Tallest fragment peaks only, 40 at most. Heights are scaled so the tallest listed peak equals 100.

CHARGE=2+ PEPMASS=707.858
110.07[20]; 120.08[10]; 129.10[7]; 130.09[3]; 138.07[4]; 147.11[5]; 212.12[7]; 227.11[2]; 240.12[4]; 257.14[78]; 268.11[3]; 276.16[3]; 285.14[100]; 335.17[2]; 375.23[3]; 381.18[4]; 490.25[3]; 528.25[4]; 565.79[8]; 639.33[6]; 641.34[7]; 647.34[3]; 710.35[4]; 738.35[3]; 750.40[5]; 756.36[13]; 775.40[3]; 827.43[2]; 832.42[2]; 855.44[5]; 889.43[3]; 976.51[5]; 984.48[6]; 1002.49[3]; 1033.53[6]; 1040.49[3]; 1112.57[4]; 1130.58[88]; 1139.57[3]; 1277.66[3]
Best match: HFPGPEFLDVEK [confident, 99%]
Elemental formula: C67H95N15O19
From protein: Rho GTPase-activating protein 12 (ARHGAP12, Q8IWW6)
Location: 179-190
Neutral mass: 1413.701 Da
Order not fixed by the main ion series: P5-E6, F7-L8
Interpreted peaks:
- y1, 147.11
- y2, 276.16
- y3, 375.23
- y4, 490.25
- y6, 750.40
- y8, 976.51
- y9, 1033.53
- y10, 1130.58
- y10²⁺, 565.79
- y11, 1277.66
- y11²⁺, 639.33
- b2, 285.14
- b9, 1040.49
- b10, 1139.57
- y1-H2O, 129.10
- y1-NH3, 130.09
- y10-H2O, 1112.57
- a2, 257.14
- int PE, 227.11
- int PGPE, 381.18
- int PGPEF, 528.25
- int PGPEFL, 641.34
- H immonium, 110.07
- F immonium, 120.08

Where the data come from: This sample is of Homo sapiens origin. Fragment ions were generated by HCD.